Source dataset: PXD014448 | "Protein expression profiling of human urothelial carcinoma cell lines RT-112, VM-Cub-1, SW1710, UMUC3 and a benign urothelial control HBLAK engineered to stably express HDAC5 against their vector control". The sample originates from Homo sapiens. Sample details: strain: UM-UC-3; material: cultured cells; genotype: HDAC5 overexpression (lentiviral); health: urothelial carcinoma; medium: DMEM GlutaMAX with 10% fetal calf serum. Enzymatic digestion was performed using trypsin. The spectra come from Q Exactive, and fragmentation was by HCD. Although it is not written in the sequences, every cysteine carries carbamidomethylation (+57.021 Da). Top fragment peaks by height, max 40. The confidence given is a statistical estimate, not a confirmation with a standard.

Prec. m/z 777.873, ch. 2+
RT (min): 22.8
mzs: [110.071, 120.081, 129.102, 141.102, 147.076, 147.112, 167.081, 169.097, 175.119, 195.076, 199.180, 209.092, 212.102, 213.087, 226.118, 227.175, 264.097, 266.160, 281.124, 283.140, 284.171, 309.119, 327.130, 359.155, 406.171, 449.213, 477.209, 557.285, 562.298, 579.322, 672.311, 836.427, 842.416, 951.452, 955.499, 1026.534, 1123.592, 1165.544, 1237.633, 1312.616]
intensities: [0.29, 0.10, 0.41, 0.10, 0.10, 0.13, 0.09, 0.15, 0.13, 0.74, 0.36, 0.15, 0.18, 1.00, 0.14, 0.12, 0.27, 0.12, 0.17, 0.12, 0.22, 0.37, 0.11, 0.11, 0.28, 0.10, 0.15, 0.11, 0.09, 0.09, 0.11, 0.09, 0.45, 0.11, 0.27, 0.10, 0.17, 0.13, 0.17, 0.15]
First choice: NKFDVDAADEKFR
Chance of being right: 0.90
Theoretical neutral mass: 1553.7474 Da
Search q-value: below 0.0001
Protein: 5'-3' exoribonuclease 2 (XRN2, Q9H0D6)
Taxon: Homo sapiens
Observed mass: 1553.731 Da
Residues the ladder does not order: N1-K2, D4-V5, A7-D9, E10-F12
Marked peaks:
120.081: F immonium
175.119: y1
226.118: b2-NH3
562.298: y4-NH3
579.322: y4
836.427: y7
951.452: y8
1165.544: y10
1312.616: y11